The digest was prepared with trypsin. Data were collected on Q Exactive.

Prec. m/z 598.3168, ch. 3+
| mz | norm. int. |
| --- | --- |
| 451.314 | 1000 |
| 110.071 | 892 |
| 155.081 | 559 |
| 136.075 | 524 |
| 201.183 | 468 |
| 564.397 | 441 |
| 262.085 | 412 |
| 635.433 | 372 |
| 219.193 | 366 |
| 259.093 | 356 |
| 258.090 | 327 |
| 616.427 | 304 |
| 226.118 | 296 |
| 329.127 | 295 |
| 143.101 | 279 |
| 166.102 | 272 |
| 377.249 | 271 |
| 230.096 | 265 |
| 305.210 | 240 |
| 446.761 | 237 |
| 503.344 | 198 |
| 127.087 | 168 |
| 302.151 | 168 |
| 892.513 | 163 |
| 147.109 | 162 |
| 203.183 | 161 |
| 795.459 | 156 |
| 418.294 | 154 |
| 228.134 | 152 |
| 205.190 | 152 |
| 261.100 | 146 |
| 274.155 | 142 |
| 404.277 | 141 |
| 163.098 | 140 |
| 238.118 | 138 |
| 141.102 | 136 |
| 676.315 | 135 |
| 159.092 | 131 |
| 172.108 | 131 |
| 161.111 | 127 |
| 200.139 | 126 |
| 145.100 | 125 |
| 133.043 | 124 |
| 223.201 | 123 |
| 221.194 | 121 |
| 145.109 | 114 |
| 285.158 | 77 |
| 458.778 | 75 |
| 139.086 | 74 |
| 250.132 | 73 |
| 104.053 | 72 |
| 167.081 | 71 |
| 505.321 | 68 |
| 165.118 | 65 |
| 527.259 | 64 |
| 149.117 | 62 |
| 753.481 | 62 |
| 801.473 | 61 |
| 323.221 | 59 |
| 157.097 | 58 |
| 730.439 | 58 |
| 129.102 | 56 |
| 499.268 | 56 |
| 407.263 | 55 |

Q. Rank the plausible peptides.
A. TC[+57.0215]LPGFPGAPC[+57.0215]AIK[+304.2054]
Match probability: 99%

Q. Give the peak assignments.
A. 451.31 (y1), 564.40 (y2), 635.43 (y3), 795.46 (y4), 892.51 (y5), 446.76 (y5(2+)), 262.09 (b2), 226.12 (int. PGA), 329.13 (int. APC[+57.0215]), 527.26 (int. PGFPGA), 133.04 (imm C(cam)), 305.21 (cleaved tag)

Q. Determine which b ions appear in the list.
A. b2.